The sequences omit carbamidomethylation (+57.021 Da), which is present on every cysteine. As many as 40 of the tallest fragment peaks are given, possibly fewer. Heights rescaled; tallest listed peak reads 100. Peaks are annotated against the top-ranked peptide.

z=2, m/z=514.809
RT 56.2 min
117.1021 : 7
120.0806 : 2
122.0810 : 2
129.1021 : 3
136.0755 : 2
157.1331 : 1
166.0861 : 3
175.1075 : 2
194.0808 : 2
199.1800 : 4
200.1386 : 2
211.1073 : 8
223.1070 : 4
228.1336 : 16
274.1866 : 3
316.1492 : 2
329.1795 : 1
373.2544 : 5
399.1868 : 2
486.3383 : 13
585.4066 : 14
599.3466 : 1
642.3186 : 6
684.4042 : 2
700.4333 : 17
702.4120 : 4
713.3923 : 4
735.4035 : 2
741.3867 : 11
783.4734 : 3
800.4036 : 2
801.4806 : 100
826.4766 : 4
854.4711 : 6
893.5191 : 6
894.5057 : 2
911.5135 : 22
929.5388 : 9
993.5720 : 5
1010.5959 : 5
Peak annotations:
a2: 200.1386
b2-NH3: 211.1073
b2: 228.1336
y2: 274.1866
TDV internal: 316.1492
b3: 329.1795
y3: 373.2544
y4: 486.3383
y5: 585.4066
y6: 700.4333
y7-H2O: 783.4734
y7: 801.4806
b8-H2O: 893.5191
b8-NH3: 894.5057
y8: 929.5388
Leading candidate: VQTDVLVRV, confident
Share of listed intensity explained: 65%
Residues the ladder does not order: R8-V9

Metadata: Recorded for this sample: organism: Homo sapiens infected with Mycobacterium bovis BCG; strain: THP-1; material: macrophage-like cells (PMA-differentiated); treatment: infection with BCG-GFP; extract: HLA class I-bound peptides (W6/32 immunoprecipitation); fraction: pooled odd HPLC fractions. Protease treatment was omitted before the peptides were measured. The experiment used Orbitrap Fusion Lumos as its mass spectrometer.